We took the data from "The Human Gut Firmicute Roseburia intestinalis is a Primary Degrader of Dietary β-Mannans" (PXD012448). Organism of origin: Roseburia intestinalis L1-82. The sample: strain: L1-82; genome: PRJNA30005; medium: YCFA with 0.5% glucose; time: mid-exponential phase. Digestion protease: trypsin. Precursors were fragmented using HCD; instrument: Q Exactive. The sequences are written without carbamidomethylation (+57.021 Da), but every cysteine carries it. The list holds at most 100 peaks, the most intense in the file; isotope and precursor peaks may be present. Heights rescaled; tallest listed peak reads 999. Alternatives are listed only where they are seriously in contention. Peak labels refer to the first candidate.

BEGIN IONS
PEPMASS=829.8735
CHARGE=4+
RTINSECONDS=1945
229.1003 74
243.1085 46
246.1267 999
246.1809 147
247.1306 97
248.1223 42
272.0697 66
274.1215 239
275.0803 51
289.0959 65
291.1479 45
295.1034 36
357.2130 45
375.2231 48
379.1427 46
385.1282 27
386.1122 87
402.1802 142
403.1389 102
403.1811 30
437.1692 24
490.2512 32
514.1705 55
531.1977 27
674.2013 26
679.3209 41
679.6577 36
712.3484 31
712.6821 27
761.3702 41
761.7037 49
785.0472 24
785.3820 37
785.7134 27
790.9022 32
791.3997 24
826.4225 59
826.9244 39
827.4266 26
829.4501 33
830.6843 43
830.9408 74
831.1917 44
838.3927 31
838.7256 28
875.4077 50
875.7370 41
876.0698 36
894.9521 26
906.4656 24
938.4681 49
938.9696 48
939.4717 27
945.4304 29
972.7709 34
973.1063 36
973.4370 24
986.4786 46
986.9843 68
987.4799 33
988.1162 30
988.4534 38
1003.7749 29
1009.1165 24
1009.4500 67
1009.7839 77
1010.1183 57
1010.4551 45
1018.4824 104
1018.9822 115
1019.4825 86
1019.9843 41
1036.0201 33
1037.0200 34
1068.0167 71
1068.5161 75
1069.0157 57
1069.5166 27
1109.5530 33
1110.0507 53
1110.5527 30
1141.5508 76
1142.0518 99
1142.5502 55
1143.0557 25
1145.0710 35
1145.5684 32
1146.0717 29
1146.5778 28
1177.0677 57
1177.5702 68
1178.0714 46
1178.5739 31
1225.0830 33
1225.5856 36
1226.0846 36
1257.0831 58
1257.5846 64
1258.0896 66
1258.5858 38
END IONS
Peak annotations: 246.1809 (y2); 375.2231 (y3); 490.2512 (y4); 790.9022 (y13^2); 826.4225 (y14^2); 894.9521 (y15^2); 938.4681 (y16^2); 1018.4824 (y17^2); 679.3209 (y17^3); 1068.0167 (y18^2); 712.3484 (y18^3); 1141.5508 (y19^2); 761.3702 (y19^3); 1177.0677 (y20^2); 785.0472 (y20^3); 1257.0831 (y21^2); 838.3927 (y21^3); 274.1215 (b2); 402.1802 (b3); 357.2130 (y3-H2O); 906.4656 (y16-CH4SO^2); 986.4786 (y17-CH4SO^2); 1036.0201 (y18-CH4SO^2); 1109.5530 (y19-CH4SO^2); 1145.0710 (y20-CH4SO^2); 1225.0830 (y21-CH4SO^2); 246.1267 (a2); 243.1085 (NQ internal); 275.0803 (CN internal); 289.0959 (QC internal); 379.1427 (CAF internal); 385.1282 (CSH internal); 403.1389 (QCN internal); 531.1977 (QCNQ internal); 247.1306 (a2 isotope); 403.1811 (b3 isotope); 679.6577 (y17^3 isotope); 712.6821 (y18^3 isotope); 761.7037 (y19^3 isotope); 785.3820 (y20^3 isotope); 785.7134 (y20^3 2nd isotope); 791.3997 (y13^2 isotope); 826.9244 (y14^2 isotope); 827.4266 (y14^2 2nd isotope); 838.7256 (y21^3 isotope); 938.9696 (y16^2 isotope); 939.4717 (y16^2 2nd isotope); 986.9843 (y17-CH4SO^2 isotope); 987.4799 (y17-CH4SO^2 2nd isotope); 1018.9822 (y17^2 isotope); 1019.4825 (y17^2 2nd isotope); 1019.9843 (y17^2 3rd isotope); 1068.5161 (y18^2 isotope); 1069.0157 (y18^2 2nd isotope); 1069.5166 (y18^2 3rd isotope); 1110.0507 (y19-CH4SO^2 isotope); 1110.5527 (y19-CH4SO^2 2nd isotope); 1142.0518 (y19^2 isotope); 1142.5502 (y19^2 2nd isotope); 1143.0557 (y19^2 3rd isotope); 1145.5684 (y20-CH4SO^2 isotope); 1146.0717 (y20-CH4SO^2 2nd isotope); 1146.5778 (y20-CH4SO^2 3rd isotope); 1177.5702 (y20^2 isotope); 1178.0714 (y20^2 2nd isotope); 1178.5739 (y20^2 3rd isotope); 1225.5856 (y21-CH4SO^2 isotope); 1226.0846 (y21-CH4SO^2 2nd isotope); 1257.5846 (y21^2 isotope); 1258.0896 (y21^2 2nd isotope); 1258.5858 (y21^2 3rd isotope)
Candidates: {"CIQCNQCAFVCSHATIRPFM[+15.9949]LSEDEVK": "firm"}
Modified residues: oxidation on M20
Explained intensity: 78%
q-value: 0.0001
Precursor neutral mass: 3315.465 Da